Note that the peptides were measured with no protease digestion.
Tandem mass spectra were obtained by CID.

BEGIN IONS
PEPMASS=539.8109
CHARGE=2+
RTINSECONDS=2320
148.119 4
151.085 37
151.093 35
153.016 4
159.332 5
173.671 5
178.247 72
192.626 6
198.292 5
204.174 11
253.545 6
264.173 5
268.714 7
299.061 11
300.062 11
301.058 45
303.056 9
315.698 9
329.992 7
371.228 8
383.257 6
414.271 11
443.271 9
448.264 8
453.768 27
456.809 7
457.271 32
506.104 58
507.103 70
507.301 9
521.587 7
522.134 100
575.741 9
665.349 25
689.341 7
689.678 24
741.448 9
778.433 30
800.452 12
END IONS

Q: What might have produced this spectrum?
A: ATKIEKELF
Reliability: 0.99
Other possibilities: nothing close

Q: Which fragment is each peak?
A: y5 at 665.349; y6 +I at 778.433; y7^2 +K at 453.768; b4 at 414.271; b7 +EKE at 800.452; b8^2 +L at 457.271; b8-H2O^2 at 448.264

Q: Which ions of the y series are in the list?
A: y5, y6 and y7.

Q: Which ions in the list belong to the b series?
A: b4, b7 and b8.